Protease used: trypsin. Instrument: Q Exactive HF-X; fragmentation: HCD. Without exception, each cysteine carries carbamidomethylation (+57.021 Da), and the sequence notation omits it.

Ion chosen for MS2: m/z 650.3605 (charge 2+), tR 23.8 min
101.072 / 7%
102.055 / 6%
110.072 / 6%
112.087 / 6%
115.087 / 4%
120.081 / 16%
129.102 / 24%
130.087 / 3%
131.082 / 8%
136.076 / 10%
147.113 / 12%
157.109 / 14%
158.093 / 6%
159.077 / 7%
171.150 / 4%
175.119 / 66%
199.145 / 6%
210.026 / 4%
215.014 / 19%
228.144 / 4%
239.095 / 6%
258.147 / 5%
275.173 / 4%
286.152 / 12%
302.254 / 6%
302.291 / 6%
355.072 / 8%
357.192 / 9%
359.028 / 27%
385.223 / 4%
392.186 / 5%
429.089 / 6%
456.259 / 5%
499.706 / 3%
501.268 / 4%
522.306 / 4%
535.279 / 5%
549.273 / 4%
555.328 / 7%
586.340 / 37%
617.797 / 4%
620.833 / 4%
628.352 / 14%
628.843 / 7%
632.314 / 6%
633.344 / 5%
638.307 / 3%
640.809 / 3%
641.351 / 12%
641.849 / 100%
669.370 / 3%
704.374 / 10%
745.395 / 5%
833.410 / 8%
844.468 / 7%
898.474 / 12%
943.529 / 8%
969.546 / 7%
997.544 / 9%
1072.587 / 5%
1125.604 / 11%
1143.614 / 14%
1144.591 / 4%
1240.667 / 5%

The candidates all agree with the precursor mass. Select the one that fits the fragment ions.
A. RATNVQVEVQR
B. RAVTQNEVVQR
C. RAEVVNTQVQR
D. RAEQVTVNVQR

C

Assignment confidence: very high, 99%
Identified fragments: 101.07 -> immonium Q; 102.06 -> immonium E; 112.09 -> immonium R-NH3; 157.11 -> y1-H2O; 158.09 -> y1-NH3; 171.15 -> VV-CO internal; 175.12 -> y1; 199.15 -> VV internal; 228.14 -> b2; 286.15 -> y2-NH3; 357.19 -> b3; 385.22 -> y3-NH3; 456.26 -> b4; 555.33 -> b5; 641.35 -> prec-H2O²⁺; 641.85 -> prec-NH3²⁺; 669.37 -> b6; 745.40 -> y6; 844.47 -> y7; 898.47 -> b8; 943.53 -> y8; 969.55 -> a9; 997.54 -> b9; 1072.59 -> y9; 1125.60 -> b10; 1143.61 -> y10